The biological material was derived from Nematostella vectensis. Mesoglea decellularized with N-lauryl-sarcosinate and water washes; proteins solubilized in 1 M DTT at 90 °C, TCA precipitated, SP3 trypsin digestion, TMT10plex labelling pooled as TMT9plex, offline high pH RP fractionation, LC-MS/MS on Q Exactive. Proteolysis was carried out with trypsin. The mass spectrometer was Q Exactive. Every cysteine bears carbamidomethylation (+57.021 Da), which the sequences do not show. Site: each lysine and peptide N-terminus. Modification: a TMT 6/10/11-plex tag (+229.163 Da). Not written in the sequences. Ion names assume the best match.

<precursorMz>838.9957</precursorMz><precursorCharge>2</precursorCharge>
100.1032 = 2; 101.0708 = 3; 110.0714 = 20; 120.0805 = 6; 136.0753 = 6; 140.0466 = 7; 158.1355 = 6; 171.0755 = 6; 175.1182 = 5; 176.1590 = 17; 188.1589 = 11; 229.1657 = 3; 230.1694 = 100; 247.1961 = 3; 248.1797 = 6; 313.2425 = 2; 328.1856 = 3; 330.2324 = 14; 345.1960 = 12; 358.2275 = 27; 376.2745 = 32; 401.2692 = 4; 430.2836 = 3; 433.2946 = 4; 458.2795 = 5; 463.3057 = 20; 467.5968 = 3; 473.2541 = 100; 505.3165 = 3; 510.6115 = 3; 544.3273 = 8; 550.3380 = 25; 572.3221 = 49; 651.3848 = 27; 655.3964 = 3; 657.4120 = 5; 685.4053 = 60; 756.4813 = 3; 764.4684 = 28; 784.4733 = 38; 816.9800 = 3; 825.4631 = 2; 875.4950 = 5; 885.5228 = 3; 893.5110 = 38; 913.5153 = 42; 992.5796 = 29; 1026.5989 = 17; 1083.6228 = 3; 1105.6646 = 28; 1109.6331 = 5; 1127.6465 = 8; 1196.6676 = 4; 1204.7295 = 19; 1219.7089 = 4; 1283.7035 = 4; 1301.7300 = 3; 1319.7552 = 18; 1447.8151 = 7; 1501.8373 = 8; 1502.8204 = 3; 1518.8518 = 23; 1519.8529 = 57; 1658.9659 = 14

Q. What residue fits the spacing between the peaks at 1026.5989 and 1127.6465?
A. The match is threonine (T): gap 101.0476, residue mass 101.0477.

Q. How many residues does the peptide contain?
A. Number of residues: 11.

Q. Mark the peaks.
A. 101.0708 -> imm. Q | 230.1694 -> cleaved tag | 328.1856 -> internal DVL | 330.2324 -> a1 | 358.2275 -> b1 | 376.2745 -> y1 | 463.3057 -> y2 | 473.2541 -> b2 | 544.3273 -> a3 | 550.3380 -> y3 | 572.3221 -> b3 | 651.3848 -> y4 | 657.4120 -> a4 | 685.4053 -> b4 | 756.4813 -> a5 | 764.4684 -> y5 | 784.4733 -> b5 | 875.4950 -> y6-18 | 885.5228 -> a6 | 893.5110 -> y6 | 913.5153 -> b6 | 992.5796 -> y7 | 1026.5989 -> b7 | 1105.6646 -> y8 | 1109.6331 -> b8-18 | 1127.6465 -> b8 | 1196.6676 -> b9-18 | 1204.7295 -> y9 | 1283.7035 -> b10-18 | 1319.7552 -> y10

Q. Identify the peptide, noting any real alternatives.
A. {"QDVLVELTSSK": "very high, 99%"}

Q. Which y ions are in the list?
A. y1, y2, y3, y4, y5, y6, y7, y8, y9 and y10.

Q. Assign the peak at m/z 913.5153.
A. m/z 913.5153 is b6: the first 6 residues (QDVLVE), charge 1+.

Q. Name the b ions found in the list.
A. b1, b2, b3, b4, b5, b6, b7 and b8.